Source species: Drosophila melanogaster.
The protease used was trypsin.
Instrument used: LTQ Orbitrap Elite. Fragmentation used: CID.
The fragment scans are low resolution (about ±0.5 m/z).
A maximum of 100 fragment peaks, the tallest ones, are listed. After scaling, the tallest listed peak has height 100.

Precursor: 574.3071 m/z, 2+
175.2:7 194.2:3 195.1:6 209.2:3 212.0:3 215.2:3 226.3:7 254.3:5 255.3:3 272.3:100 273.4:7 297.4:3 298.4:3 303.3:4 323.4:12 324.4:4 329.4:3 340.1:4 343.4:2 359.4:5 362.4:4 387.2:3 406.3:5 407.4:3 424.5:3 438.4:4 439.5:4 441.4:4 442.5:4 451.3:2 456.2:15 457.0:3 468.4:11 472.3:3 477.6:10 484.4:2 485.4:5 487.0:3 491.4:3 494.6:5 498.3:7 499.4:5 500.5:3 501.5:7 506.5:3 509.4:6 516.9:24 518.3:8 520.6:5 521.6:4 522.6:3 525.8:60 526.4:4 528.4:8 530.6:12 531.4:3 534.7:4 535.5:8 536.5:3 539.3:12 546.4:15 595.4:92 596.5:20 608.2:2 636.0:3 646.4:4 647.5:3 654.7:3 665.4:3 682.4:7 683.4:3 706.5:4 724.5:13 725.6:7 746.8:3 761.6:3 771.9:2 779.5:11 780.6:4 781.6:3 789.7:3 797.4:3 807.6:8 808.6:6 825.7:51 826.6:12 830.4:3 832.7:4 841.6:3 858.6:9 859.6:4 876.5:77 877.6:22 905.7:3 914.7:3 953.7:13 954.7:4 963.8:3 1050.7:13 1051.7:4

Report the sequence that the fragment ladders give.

The precursor ion at m/z 574.3071 carries charge 2+, so its neutral mass is 1146.600 Da.

Starting from water plus a proton (19.018), the y series reads from the C-terminus:
y1 175.2: +156.2 = R
y2 272.3: +97.1 = P
y ion 595.4: +323.1 = possibly C(+57.02) + Y, or H + W
y ion 724.5: +129.1 = E
y ion 825.7: +101.2 = T
y ion 953.7: +128.0 = K/Q
y ion 1050.7: +97.0 = P
Subtracting the last y ion from MH+: 96.9 = P

b ions read from the N-terminal end; the starting point is a proton (1.007):
b2 195.1: +194.1 = possibly G + H, or P + P
b3 323.4: +128.3 = K/Q
b4 424.5: +101.1 = T
b ion 876.5: +452.0 = residues not identified by this step
From the last b ion up to MH+ less water: 253.1 = possibly P + R

These steps get as far as PP(K/Q)TE[323.1 Da]PR, leaving the gaps open.

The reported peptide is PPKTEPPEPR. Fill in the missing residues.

323.1 Da is PPE, whose residues add up to 323.148.
Total: 1146.603 Da calculated, 1146.600 Da from the precursor.

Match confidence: 99%
Assignments:
175.2 y_1
195.1 b_2
272.3 y_2
323.4 b_3
406.3 b_4-H2O
424.5 b_4
468.4 y_8-H2O²⁺
477.6 y_8²⁺
516.9 y_9-H2O²⁺
525.8 y_9²⁺
535.5 b_5-H2O
536.5 b_5-H2O iso1
595.4 y_5
596.5 y_5 iso1
706.5 y_6-H2O
724.5 y_6
725.6 y_6 iso1
807.6 y_7-H2O
825.7 y_7
826.6 y_7 iso1
858.6 b_8-H2O
876.5 b_8
877.6 b_8 iso1
953.7 y_8
954.7 y_8 iso1
1050.7 y_9
1051.7 y_9 iso1